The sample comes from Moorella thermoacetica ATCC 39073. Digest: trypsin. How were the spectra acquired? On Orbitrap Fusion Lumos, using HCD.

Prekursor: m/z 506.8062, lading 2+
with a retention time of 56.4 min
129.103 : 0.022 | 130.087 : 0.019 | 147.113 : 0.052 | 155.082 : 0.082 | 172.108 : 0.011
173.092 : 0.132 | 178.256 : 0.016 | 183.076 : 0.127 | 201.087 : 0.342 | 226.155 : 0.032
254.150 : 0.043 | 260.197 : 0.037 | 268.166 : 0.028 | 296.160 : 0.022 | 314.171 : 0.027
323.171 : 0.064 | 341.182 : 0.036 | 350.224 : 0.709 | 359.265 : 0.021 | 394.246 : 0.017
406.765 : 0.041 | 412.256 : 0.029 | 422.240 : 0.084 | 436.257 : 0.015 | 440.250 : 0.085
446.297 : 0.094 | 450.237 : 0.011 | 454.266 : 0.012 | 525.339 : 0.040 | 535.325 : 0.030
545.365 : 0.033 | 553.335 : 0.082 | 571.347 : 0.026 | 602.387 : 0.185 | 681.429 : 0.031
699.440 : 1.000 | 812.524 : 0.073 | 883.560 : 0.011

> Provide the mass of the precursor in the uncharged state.
Computed: 1011.598 Da. Method: (m/z − 1.00728) × 2.

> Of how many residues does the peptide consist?
Its length is 10 residues.

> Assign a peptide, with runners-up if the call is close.
EALPGVSVLK [very high, 99%]

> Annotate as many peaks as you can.
ion	m/z
y1-H2O	129.103
y1-NH3	130.087
y1	147.113
internal PG	155.082
a2	173.092
b2-H2O	183.076
b2	201.087
internal PGV	254.150
y2	260.197
internal LPG	268.166
b3-H2O	296.160
b3	314.171
internal PGVS	341.182
y7++	350.224
y3	359.265
y8++	406.765
internal PGVSV	440.250
y4	446.297
b5-H2O	450.237
y5	545.365
internal PGVSVL	553.335
y6	602.387
y7-H2O	681.429
y7	699.440
y8	812.524
y9	883.560

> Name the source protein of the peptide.
Indolepyruvate oxidoreductase subunit IorA (Moth_2277, Q2RG75), residues 258 to 267 (not unique: other genes encoding it, 2).

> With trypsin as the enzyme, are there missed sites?
None were missed.